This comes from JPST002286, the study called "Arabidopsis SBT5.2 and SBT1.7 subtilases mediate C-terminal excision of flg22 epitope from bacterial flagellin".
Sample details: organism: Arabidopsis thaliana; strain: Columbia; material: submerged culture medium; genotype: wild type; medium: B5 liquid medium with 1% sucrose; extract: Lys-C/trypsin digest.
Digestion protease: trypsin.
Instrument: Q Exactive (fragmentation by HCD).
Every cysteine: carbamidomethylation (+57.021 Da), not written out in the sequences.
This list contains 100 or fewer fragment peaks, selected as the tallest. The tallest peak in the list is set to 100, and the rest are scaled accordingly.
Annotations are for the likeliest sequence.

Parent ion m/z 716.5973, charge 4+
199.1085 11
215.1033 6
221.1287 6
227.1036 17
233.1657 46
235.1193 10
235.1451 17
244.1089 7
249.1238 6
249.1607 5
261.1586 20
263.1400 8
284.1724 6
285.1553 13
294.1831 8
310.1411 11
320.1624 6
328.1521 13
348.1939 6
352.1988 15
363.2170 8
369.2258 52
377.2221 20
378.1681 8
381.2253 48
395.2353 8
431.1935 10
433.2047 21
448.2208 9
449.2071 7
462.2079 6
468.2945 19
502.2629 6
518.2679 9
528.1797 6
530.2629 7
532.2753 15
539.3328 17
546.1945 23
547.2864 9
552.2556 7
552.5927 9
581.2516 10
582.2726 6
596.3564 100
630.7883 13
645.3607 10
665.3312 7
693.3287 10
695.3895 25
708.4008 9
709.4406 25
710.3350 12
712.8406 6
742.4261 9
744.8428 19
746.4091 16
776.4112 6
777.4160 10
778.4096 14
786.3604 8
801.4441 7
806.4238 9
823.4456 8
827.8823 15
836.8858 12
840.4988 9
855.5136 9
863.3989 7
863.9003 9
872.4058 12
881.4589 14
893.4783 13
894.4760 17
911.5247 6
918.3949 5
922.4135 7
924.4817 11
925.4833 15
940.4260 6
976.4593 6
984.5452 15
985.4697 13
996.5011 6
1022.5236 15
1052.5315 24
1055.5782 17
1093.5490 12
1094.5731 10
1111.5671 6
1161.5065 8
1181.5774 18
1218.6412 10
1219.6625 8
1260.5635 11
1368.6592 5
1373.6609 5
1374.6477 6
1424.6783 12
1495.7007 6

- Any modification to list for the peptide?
  No modifications to list.

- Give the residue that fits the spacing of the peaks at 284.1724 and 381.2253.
  Gap: 97.0529 | Match: proline (P) | Residue mass: 97.0528

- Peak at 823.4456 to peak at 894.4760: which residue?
  Between the peaks lies a gap of 71.0304, matching alanine (A), for which the residue mass is 71.0371.

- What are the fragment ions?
  284.1724 y(2), 381.2253 y(3), 695.3895 y(6), 348.1939 y(6) 2+, 881.4589 y(7), 1052.5315 y(9), 1181.5774 y(10), 1424.6783 y(12), 712.8406 y(12) 2+, 1495.7007 y(13), 872.4058 y(15) 2+, 985.4697 y(17) 2+, 263.1400 b(2), 547.2864 b(5), 823.4456 b(7), 894.4760 b(8), 1368.6592 b(12), 363.2170 y(3)-H2O, 582.2726 y(10)-H2O 2+, 863.3989 y(15)-H2O 2+, 863.9003 y(15)-NH3 2+, 976.4593 y(17)-H2O 2+, 530.2629 b(5)-NH3, 693.3287 b(6)-NH3, 806.4238 b(7)-NH3, 235.1451 a(2), 285.1553 internal NGI, 310.1411 internal PET-H2O, 320.1624 internal TFA, 328.1521 internal PET, 378.1681 internal ETF, 448.2208 internal NGIY, 449.2071 internal ETFA

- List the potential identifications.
  1. YVNGIYIAPETFAGWEGNWVSQPHK - 0.90
Apparently also in the isolation window: FIPSNTFAHYDQVLDTTAMLGAVPPR (4+), giving 261.1586 b(2), 369.2258 y(3), 468.2945 y(4), 539.3328 y(5), 596.3564 y(6), 709.4406 y(7)